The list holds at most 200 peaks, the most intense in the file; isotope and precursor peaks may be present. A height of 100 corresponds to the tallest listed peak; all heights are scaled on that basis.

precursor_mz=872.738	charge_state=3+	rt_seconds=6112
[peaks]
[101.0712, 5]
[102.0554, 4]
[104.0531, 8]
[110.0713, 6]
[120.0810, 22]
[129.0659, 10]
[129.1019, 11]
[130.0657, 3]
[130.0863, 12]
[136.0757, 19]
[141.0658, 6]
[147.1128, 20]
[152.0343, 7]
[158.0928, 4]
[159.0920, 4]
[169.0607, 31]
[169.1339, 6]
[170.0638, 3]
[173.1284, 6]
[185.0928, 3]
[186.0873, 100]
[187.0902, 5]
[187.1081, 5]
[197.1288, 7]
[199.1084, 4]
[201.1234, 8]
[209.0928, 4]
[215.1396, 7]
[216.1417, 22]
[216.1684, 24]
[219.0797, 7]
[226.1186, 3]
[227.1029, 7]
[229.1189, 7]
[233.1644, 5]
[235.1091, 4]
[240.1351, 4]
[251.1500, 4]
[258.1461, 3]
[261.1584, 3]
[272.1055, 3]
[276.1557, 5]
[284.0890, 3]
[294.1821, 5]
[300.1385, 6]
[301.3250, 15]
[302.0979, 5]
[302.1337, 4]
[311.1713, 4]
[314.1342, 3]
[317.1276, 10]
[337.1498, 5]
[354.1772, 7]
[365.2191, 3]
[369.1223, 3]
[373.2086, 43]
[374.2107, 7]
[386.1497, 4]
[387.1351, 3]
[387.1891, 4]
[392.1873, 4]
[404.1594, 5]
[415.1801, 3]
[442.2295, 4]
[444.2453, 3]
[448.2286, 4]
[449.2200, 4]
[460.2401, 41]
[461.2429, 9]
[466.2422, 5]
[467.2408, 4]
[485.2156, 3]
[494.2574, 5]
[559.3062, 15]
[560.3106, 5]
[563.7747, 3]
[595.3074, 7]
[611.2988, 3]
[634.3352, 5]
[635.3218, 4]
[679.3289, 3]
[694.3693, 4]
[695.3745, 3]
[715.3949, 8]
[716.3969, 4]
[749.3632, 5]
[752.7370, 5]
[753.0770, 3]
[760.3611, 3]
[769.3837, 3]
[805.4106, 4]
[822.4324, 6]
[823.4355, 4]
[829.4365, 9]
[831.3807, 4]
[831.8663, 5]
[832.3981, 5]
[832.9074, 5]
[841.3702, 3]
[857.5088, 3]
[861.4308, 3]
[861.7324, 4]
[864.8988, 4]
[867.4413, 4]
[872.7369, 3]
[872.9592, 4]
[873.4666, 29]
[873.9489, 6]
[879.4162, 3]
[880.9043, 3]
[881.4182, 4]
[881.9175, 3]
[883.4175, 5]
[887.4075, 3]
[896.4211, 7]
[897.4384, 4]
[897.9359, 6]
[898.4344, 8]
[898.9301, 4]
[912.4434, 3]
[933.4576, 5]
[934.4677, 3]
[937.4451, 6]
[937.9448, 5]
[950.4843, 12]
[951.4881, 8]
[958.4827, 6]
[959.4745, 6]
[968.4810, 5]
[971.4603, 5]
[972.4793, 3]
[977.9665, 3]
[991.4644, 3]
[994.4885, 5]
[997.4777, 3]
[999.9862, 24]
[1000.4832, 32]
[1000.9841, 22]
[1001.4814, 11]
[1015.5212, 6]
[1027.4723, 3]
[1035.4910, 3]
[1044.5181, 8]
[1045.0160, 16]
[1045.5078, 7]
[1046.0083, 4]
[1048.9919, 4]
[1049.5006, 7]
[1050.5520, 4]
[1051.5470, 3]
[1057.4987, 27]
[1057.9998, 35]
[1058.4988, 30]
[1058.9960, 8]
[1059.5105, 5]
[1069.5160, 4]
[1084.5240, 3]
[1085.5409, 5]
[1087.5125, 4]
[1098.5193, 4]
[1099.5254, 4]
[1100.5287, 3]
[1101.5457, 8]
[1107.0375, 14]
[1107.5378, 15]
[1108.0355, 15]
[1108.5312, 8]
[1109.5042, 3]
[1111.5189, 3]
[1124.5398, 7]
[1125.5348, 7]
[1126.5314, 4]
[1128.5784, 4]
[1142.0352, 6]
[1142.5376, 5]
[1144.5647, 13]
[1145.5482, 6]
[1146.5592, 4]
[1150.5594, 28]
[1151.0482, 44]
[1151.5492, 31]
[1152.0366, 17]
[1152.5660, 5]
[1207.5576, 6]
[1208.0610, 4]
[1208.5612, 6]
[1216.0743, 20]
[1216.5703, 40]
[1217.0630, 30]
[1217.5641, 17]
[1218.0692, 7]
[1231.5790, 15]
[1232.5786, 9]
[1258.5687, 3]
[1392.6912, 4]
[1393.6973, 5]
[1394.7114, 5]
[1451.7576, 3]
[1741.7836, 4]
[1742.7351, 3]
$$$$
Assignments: y1 147.1128 | y2 276.1557 | y3 373.2086 | y3++ 187.1081 | y4 460.2401 | y5 559.3062 | y7 715.3949 | y8 829.4365 | y9 958.4827 | y10 1087.5125 | y11 1144.5647 | y12 1231.5790 | y16++ 897.9359 | y17++ 971.4603 | y18++ 999.9862 | y19++ 1057.4987 | y20++ 1107.0375 | y21++ 1150.5594 | y22++ 1216.0743 | b2 186.0873 | b3 317.1276 | b4 404.1594 | y1-H2O 129.1019 | y1-NH3 130.0863 | y2-H2O 258.1461 | y2-NH3++ 130.0657 | y4-H2O 442.2295 | y10-H2O 1069.5160 | y11-H2O++ 563.7747 | y18-NH3++ 991.4644 | y19-NH3++ 1048.9919 | y20-NH3++ 1098.5193 | y21-NH3++ 1142.0352 | y22-NH3++ 1207.5576 | b2-NH3 169.0607 | b4-H2O 386.1497 | b4-NH3 387.1351 | b5-H2O 485.2156 | a2 158.0928 | parent+++ 872.7369 | int. LS-CO 173.1284 | int. SP 185.0928 | int. PE-CO 199.1084 | int. LS 201.1234 | int. PE-H2O 209.0928 | int. MS 219.0797 | int. PE 227.1029 | int. SVD 302.1337 | int. SPE 314.1342 | int. LSGE 387.1891 | immonium Q 101.0712 | immonium E 102.0554 | immonium M 104.0531 | immonium F 120.0810 | immonium Y 136.0757 | b2-NH3 isotope 170.0638 | b2 isotope 187.0902 | y3 isotope 374.2107 | y4 isotope 461.2429 | y5 isotope 560.3106 | y7 isotope 716.3969 | y16++ isotope 898.4344 | y16++ 2nd isotope 898.9301 | y18++ isotope 1000.4832 | y18++ 2nd isotope 1000.9841 | y18++ 3rd isotope 1001.4814 | y19-NH3++ isotope 1049.5006 | y19++ isotope 1057.9998 | y19++ 2nd isotope 1058.4988 | y19++ 3rd isotope 1058.9960 | y20++ isotope 1107.5378 | y20++ 2nd isotope 1108.0355 | y20++ 3rd isotope 1108.5312 | y21-NH3++ isotope 1142.5376 | y22-NH3++ isotope 1208.0610 | y22-NH3++ 2nd isotope 1208.5612 | y22++ isotope 1216.5703 | y22++ 2nd isotope 1217.0630 | y22++ 3rd isotope 1217.5641 | y12 isotope 1232.5786
Top hit: GQMSVDGFMRYLSGEENGVVSPEK
Confidence: secure, 99%
Lower-ranked matches: none
PTMs: none; Elemental formula: C111H174N30O39S2; Explained intensity: 58%; Order not shown by the fragments: G1-Q2, M9-L12, G18-V19

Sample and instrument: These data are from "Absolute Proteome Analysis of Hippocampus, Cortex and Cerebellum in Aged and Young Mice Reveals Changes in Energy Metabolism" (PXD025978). Sample species: Mus musculus. The enzyme used for digestion was trypsin. Spectra were recorded on Q Exactive HF using HCD fragmentation.